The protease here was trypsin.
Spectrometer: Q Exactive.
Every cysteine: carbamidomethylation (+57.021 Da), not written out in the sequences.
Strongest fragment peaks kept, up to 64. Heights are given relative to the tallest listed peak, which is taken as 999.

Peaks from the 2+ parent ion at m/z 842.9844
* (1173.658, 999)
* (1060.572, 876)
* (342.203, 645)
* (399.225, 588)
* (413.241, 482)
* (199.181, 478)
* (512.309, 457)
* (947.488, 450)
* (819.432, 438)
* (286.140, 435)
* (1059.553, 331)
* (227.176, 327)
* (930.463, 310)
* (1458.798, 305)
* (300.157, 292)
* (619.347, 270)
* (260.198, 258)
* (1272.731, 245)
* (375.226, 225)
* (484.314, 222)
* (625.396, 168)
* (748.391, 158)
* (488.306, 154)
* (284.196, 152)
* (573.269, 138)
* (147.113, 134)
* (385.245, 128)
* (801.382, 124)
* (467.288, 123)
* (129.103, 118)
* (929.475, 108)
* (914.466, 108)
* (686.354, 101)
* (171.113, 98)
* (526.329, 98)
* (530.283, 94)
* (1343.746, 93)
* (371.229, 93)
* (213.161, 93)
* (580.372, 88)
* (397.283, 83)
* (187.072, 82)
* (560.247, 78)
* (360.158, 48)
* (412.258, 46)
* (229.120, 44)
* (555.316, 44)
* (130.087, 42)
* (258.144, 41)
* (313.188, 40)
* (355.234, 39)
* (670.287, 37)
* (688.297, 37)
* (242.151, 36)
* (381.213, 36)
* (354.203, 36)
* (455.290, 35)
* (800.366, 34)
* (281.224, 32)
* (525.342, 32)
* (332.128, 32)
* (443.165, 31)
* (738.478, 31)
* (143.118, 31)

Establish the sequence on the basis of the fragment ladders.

The precursor m/z of 842.9844 at charge 2+ translates to a neutral mass of 1683.954 Da.

The y series is read from the C-terminus and starts from water plus a proton (19.018):
y1 147.113: +128.095 = K
y2 260.198: +113.085 = L/I
y3 375.226: +115.028 = D
y4 488.306: +113.080 = L/I
y5 619.347: +131.041 = M
y6 748.391: +129.044 = E
y7 819.432: +71.041 = A
y8 947.488: +128.056 = Q
y9 1060.572: +113.084 = L/I
y10 1173.658: +113.086 = L/I
y11 1272.731: +99.073 = V
y? 1458.798: +186.067 = a gap that may be W, or A + D, or E + G (this step gives no order)
What remains between the final y ion and the whole peptide (MH+)? 226.16 = perhaps L/I + L/I

b series, N-terminal residue first, counted from a proton (1.007):
b2 227.176: +226.169 = perhaps L/I + L/I
b3 342.203: +115.027 = D
b4 413.241: +71.038 = A
b5 512.309: +99.068 = V
b6 625.396: +113.087 = L/I
b7 738.478: +113.082 = L/I

Sequence with mass gaps: [226.169 Da]DAVLLQAEMLDLK. Mass does not tell L from I, so L stands for either.

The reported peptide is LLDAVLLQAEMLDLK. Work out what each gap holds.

226.169 = LL (calculated 226.168)
The peptide's calculated mass is 1683.948 Da.

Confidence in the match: 99%
Fragment annotation: 1173.658 -> y10 | 1060.572 -> y9 | 342.203 -> b3 | 399.225 -> int. LDAV | 413.241 -> b4 | 199.181 -> a2 | 512.309 -> b5 | 947.488 -> y8 | 819.432 -> y7 | 286.140 -> int. DAV | 227.176 -> b2 | 930.463 -> y8-NH3 | 1458.798 -> y13 | 300.157 -> int. LDA | 619.347 -> y5 | 260.198 -> y2 | 1272.731 -> y11 | 375.226 -> y3 | 484.314 -> a5 | 625.396 -> b6 | 748.391 -> y6 | 488.306 -> y4 | 284.196 -> int. AVL | 147.113 -> y1 | 385.245 -> a4 | 129.103 -> y1-H2O | 929.475 -> y8-H2O | 171.113 -> int. AV | 213.161 -> int. VL | 397.283 -> int. AVLL | 187.072 -> int. DA | 360.158 -> int. MLD | 229.120 -> int. LD | 130.087 -> y1-NH3 | 355.234 -> int. LLQ | 242.151 -> int. LQ | 332.128 -> int. AEM | 738.478 -> b7 | 143.118 -> int. AV-CO
Probable second peptide in the scan: AAGIVICPGVGFDVIPTDCIAAALK [z=3] - 313.188 -> b4 | 412.258 -> b5 | 525.342 -> b6 | 1059.553 -> y10